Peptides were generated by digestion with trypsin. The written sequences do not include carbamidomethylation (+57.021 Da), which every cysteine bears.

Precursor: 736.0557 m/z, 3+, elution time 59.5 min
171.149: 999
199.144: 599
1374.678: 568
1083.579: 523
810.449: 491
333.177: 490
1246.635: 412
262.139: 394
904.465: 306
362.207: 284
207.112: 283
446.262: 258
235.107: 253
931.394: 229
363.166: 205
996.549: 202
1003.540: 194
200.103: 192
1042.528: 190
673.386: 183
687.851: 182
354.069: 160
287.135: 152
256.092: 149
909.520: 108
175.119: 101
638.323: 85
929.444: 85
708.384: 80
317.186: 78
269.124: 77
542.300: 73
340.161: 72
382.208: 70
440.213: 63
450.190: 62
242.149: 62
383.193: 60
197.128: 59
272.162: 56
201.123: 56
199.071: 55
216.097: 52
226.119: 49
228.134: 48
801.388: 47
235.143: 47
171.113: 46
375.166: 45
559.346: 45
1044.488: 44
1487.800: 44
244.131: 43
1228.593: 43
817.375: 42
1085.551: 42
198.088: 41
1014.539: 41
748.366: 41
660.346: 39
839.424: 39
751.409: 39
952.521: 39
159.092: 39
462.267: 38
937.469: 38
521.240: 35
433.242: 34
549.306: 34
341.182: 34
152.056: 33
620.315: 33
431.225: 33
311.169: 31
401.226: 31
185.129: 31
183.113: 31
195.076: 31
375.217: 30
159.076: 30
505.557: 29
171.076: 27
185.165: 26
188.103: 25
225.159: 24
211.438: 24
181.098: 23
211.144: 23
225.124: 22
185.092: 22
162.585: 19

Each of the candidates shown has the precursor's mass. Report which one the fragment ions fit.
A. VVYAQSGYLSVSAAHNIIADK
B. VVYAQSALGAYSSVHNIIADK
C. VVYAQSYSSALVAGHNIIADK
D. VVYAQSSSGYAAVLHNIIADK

Answer: B
Ion types: b and y; matched: 11 for A, 16 for B, 9 for C and 10 for D.

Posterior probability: 0.99
Matched peaks: a2 171.149, b2 199.144, y10 1083.579, y7 810.449, y3 333.177, y11 1246.635, y2 262.139, b3 362.207, internal YA-28 207.112, y4 446.262, internal YA 235.107, internal YAQ 363.166, y9 996.549, internal AQ 200.103, y6 673.386, y13^2+ 687.851, internal AQS 287.135, y8 909.520, internal AQS-18 269.124, y10^2+ 542.300, internal ALG 242.149, internal SAL 272.162, internal QS 216.097, internal NI 228.134, internal LG 171.113, y5 559.346, y14 1487.800, y2-18 244.131, internal QS-18 198.088, b4 433.242, internal AL 185.129, internal SA 159.076, internal QS-28 188.103